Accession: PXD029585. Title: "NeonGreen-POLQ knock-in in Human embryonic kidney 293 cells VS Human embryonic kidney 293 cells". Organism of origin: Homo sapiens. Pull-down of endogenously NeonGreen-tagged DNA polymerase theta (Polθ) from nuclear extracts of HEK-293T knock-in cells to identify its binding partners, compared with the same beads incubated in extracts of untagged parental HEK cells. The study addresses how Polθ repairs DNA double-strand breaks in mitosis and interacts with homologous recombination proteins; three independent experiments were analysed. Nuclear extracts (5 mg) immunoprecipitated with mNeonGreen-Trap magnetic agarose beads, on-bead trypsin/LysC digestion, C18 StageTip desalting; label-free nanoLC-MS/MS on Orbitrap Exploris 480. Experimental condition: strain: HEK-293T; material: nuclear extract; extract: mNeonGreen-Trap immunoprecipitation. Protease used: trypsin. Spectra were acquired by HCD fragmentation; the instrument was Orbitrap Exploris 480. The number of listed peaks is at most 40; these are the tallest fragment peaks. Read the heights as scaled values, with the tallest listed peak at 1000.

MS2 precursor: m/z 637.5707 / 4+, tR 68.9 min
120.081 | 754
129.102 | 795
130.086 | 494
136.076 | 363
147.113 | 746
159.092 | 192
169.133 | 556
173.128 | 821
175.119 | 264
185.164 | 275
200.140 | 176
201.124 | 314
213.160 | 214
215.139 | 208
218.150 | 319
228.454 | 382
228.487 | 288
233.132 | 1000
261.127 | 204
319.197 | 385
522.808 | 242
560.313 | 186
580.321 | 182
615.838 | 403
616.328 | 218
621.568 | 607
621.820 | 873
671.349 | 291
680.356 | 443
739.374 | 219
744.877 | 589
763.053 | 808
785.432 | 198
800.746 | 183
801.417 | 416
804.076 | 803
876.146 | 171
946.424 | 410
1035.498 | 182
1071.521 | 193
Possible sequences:
1. M(ox)LAEREEALEEADELDRLVTAK: 99%
Molecular formula: C106H179N29O41S
Intensity explained: 65%
Protein: Nucleolar protein 12 (NOL12, Q9UGY1)
Location: 71-92
Species: Homo sapiens
Observed mass: 2546.254 Da
Identified fragments:
147.113 → y1
218.150 → y2
319.197 → y3
522.808 → y9++
580.321 → y10++
615.838 → y11++
680.356 → y12++
744.877 → y13++
801.417 → y14++
739.374 → y19+++
763.053 → y20+++
800.746 → y21+++
261.127 → b2
946.424 → b8
129.102 → y1-H2O
130.086 → y1-NH3
200.140 → y2-H2O
201.124 → y2-NH3
671.349 → y12-H2O++
233.132 → a2
621.568 → precursor-CH4SO++++
185.164 → internal LV-CO
213.160 → internal LV
621.820 → precursor-CH4SO++++ 13C